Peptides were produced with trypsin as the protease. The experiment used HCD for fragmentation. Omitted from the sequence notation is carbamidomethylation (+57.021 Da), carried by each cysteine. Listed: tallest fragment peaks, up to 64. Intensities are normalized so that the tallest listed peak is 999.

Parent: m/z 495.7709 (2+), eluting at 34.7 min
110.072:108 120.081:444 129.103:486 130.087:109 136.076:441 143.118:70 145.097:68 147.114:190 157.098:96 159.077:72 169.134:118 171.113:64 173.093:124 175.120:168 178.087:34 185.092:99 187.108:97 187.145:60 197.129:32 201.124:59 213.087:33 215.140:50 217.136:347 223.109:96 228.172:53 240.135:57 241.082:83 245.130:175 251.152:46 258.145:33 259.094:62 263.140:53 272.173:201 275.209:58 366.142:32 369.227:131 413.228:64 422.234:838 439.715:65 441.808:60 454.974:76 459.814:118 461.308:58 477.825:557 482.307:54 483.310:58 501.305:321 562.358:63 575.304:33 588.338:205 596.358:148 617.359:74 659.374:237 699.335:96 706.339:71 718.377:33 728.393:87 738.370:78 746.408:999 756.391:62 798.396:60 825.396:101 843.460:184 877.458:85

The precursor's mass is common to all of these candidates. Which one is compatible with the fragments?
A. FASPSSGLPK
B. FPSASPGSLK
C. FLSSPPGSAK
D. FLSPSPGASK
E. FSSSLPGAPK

Pick B, FPSASPGSLK. Matches among the b and y ions: 6 for A, 8 for B, 3 for C, 3 for D and 3 for E.

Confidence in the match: 0.99
Explained peaks:
120.08  F immonium
129.10  y1-18
130.09  y1-17
147.11  y1
157.10  int PS-28
159.08  int SA
185.09  int PS
201.12  int SL
217.14  a2
240.14  int GSL-18
245.13  b2
258.15  int GSL
413.23  y9-18^2
422.23  y9^2
501.31  y5
588.34  y6
659.37  y7
728.39  y8-18
746.41  y8
843.46  y9